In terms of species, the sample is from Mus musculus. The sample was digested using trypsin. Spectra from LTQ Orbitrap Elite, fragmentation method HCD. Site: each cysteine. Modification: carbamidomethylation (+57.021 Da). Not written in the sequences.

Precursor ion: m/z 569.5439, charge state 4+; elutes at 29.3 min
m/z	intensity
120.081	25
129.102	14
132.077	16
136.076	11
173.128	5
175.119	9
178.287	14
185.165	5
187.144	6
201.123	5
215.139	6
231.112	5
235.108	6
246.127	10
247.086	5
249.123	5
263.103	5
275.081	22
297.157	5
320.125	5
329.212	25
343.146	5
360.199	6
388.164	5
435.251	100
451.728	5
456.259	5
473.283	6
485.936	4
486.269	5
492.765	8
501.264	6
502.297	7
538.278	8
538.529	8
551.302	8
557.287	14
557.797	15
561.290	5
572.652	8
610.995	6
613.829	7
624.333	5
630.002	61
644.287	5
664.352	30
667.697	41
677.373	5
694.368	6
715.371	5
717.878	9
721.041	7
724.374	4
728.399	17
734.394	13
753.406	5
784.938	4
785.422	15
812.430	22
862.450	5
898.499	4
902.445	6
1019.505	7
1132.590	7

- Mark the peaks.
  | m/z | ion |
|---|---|
| 175.12 | y1 +R |
| 329.21 | y5++ |
| 435.25 | y7++ +PD |
| 492.77 | y8++ +D |
| 557.29 | y9++ +E |
| 613.83 | y10++ +L |
| 664.35 | y11++ +T |
| 728.40 | y12++ +K |
| 485.94 | y12+++ |
| 784.94 | y13++ +L |
| 572.65 | y14+++ +F |
| 611.00 | y15+++ +D |
| 630.00 | y16+++ +G |
| 667.70 | y17+++ +I |
| 721.04 | y18+++ +C |
| 275.08 | b2 +NC |
| 388.16 | b3 +I |
| 247.09 | a2 |
| 187.14 | int TL-CO |
| 215.14 | int TL |
| 235.11 | int DF-CO |
| 263.10 | int DF |
| 320.13 | int GDF |
| 120.08 | imm F |
| 486.27 | y12+++ isotope |

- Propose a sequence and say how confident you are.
  NCIGDFLKTLEDPDLNVRR
Chance of being right: 99%
Next best: nothing close

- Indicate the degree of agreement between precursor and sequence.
  Calc. m/z 569.5429, error +1.7 ppm.

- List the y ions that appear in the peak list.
  y1, y5, y7, y8, y9, y10, y11, y12, y13, y14, y15, y16, y17 and y18.